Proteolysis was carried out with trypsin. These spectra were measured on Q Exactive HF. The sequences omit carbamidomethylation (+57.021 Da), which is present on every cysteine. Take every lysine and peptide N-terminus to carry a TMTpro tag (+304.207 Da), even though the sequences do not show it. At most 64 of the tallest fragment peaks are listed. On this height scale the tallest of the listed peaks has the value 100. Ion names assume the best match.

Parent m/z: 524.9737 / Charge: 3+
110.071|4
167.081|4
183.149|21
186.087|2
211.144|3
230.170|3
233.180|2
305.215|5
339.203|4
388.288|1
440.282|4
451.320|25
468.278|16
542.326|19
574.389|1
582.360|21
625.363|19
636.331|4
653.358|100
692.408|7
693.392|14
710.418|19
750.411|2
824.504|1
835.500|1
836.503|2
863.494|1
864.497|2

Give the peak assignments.
183.149 = internal-PI-CO, 186.087 = internal-GQ, 211.144 = internal-PI, 305.215 = intact tag, 339.203 = internal-QPI, 440.282 = a1, 451.320 = y1, 468.278 = b1, 582.360 = y2, 625.363 = a3, 636.331 = b3-NH3, 653.358 = b3, 692.408 = y3-H2O, 693.392 = y3-NH3, 710.418 = y3, 750.411 = b4, 835.500 = a5, 863.494 = b5

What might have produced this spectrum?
{"YGQPIQMK": "secure, 99%"}

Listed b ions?
b1, b3, b4 and b5.

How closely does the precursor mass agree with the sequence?
By calculation the m/z is 524.9736, which means an error of +0.1 ppm.

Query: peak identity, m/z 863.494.
Identity of m/z 863.494: b5 - the first 5 residues (YGQPI), charge 1+.

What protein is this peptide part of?
Heat shock 70 kDa protein 4L (Hspa4l, F7F2F3), residues 863 to 870.